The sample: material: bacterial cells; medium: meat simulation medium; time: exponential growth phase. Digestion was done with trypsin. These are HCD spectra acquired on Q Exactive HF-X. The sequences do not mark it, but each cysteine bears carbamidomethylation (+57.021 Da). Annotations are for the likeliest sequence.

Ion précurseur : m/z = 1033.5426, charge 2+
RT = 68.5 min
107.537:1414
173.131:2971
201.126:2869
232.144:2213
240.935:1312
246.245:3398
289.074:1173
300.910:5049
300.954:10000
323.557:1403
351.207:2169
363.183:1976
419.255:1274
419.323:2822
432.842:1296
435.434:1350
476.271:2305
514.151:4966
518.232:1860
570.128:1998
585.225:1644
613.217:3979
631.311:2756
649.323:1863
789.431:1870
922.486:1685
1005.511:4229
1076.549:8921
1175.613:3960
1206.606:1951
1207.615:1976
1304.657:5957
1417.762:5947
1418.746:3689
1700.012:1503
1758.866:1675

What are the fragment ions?
y2 +GR 232.14 | y3 +M 363.18 | y4 +L 476.27 | y7 +EAL 789.43 | y9 +SE 1005.51 | y10 +A 1076.55 | y11 +V 1175.61 | y12 +E 1304.66 | y13 +L 1417.76 | b2 +TV 201.13 | b6 649.32 | b5-18 518.23 | b6-18 631.31 | a2 173.13

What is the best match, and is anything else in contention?
TVYDGILEVASEEALLMGR - almost certain

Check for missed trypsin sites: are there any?
None were missed.